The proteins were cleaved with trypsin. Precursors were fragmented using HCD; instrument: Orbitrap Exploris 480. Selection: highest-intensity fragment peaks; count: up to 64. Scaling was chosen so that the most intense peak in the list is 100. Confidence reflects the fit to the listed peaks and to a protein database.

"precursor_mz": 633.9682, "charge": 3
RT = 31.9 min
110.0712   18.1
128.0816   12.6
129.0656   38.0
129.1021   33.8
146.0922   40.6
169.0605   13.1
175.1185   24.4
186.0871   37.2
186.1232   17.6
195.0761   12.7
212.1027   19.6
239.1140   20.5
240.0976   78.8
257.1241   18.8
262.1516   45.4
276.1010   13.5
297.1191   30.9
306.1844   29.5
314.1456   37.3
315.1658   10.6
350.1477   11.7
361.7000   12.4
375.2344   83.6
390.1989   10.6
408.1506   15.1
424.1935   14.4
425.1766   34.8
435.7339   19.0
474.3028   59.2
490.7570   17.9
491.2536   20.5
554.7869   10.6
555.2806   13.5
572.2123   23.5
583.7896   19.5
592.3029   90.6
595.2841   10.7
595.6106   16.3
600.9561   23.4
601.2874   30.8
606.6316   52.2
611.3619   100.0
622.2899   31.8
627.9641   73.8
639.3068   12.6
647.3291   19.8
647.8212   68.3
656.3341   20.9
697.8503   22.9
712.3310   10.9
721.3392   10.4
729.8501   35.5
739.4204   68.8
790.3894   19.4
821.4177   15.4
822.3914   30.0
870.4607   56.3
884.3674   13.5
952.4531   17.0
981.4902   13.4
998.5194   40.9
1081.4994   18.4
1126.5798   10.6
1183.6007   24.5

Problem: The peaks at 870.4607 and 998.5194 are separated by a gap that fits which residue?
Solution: Subtraction gives 128.0587, which matches the residue mass of glutamine (Q) (128.0586).

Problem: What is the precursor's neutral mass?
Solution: Subtract 1.00728 from the m/z and multiply the result by 3: 1898.883 Da.

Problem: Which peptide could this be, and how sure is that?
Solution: QQGQM(+15.99)QGQQMQHVISR
Conf.: near certain, 99%

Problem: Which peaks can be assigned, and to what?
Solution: 110.0712 is immonium H; 175.1185 is y1; 186.0871 is internal QG; 239.1140 is b2-H2O; 240.0976 is b2-NH3; 257.1241 is b2; 262.1516 is y2; 276.1010 is internal QM(+15.99); 297.1191 is b3-NH3; 306.1844 is y5^2; 314.1456 is b3; 361.7000 is y6-NH3^2; 375.2344 is y3; 424.1935 is b4-H2O; 425.1766 is b4-NH3; 435.7339 is y7^2; 474.3028 is y4; 490.7570 is y8-H2O^2; 491.2536 is y8-NH3^2; 554.7869 is y9-H2O^2; 555.2806 is y9-NH3^2; 572.2123 is b5-NH3; 583.7896 is y10-NH3^2; 592.3029 is y10^2; 611.3619 is y5; 627.9641 is p-H2O^3; 647.3291 is y11-H2O^2; 647.8212 is y11-NH3^2; 656.3341 is y11^2; 697.8503 is y12-CH4SO^2; 721.3392 is y12-NH3^2; 729.8501 is y12^2; 739.4204 is y6; 790.3894 is y14-CH4SO^2; 822.3914 is y14^2; 870.4607 is y7; 884.3674 is b8-H2O; 981.4902 is y8-NH3; 998.5194 is y8; 1126.5798 is y9; 1183.6007 is y10

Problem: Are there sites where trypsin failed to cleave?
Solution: Zero missed sites.

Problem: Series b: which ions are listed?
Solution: b2 and b3.

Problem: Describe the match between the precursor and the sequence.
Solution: The theoretical m/z is 633.9686, which gives an error of -0.6 ppm.

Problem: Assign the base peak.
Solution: The peak at m/z 611.3619 belongs to y5, i.e. the last 5 residues (HVISR), charge 1+.